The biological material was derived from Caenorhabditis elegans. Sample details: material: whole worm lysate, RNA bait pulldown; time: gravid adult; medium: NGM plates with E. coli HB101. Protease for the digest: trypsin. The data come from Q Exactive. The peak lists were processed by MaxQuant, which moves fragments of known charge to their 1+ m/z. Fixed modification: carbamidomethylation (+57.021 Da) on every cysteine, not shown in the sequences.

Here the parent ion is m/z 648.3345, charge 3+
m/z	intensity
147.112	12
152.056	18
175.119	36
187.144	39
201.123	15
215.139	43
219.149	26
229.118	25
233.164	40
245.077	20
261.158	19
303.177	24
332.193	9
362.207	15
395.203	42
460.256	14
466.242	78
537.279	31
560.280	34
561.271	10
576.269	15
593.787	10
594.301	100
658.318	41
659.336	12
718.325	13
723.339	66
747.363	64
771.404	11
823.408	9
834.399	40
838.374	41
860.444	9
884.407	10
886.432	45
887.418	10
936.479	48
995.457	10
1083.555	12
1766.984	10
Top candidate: IEEHNTLVFIVSNDANK
Conf.: fairly high
Also possible: -
Modifications: none; Formula: C85H135N23O29; Calculated mass: 1941.9796 Da; Precursor error: +1.1 ppm; Intensity explained: 27%; Protein: Large ribosomal subunit protein uL23A (rpl-23A.1, P48162); Location: 81-97; Taxon: Caenorhabditis elegans
Marked peaks:
147.112 → y1
215.139 → a2
261.158 → y2
332.193 → y3
466.242 → internal HNTL
561.271 → y5
747.363 → y7
860.444 → y8
936.479 → b8
1083.555 → b9